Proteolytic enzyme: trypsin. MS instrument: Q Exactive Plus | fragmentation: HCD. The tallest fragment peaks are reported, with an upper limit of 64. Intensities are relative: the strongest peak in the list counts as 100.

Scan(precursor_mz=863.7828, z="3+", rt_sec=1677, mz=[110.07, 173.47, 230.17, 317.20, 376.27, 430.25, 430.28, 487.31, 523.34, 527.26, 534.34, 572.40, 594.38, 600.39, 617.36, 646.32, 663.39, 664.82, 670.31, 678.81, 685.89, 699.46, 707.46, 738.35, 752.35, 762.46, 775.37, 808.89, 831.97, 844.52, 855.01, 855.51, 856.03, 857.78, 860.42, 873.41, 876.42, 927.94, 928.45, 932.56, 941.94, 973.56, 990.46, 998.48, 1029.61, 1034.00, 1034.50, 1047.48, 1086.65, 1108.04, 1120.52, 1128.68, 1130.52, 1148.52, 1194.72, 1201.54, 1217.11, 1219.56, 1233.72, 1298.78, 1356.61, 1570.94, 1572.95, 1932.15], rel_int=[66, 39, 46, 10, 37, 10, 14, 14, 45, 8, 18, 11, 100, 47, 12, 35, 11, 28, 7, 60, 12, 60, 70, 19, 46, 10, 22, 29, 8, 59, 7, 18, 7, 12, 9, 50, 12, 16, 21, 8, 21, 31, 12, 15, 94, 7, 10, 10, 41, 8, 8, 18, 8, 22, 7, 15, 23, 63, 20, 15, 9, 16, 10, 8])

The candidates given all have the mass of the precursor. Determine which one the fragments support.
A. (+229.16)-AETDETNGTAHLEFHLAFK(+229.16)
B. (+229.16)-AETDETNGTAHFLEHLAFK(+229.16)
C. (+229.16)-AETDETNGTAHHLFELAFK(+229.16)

Option: B; peptide: (+229.16)-AETDETNGTAHFLEHLAFK(+229.16). Matches (b and y ions) = 22 for A, 26 for B and 20 for C.

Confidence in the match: 0.99
Fragment matches:
594.38 y_3
707.46 y_4
110.07 Imm-H
1219.56 b_10
678.81 b_11²⁺
844.52 y_5
873.41 b_14²⁺
230.17 intact tag
752.35 b_12²⁺
523.34 y_2
1086.65 y_7
376.27 y_1
646.32 b_4
973.56 y_6
808.89 b_13²⁺
1148.52 b_9
775.37 b_5
941.94 b_15²⁺
1233.72 y_8
998.48 b_16²⁺
1201.54 b_10-H2O
990.46 b_7
617.36 y_8²⁺
857.78 p-H2O³⁺
876.42 b_6
685.89 y_9²⁺
1034.50 b_17²⁺ iso1
1047.48 b_8
430.25 b_2
1356.61 b_11
527.26 HFLE internal
1130.52 b_9-H2O
1120.52 a_9
670.31 b_11-NH3²⁺
1034.00 b_17²⁺
Probably co-isolated: (+229.16)-SIGIVPGLVEGTK(+229.16) [z=2] - b_2 430.28, b_3 487.31, y_3 534.34, b_4 600.39, y_4 663.39, b_5 699.46, y_5 762.46, y_7 932.56, y_8 1029.61, y_9 1128.68, b_10 1194.72, y_11 1298.78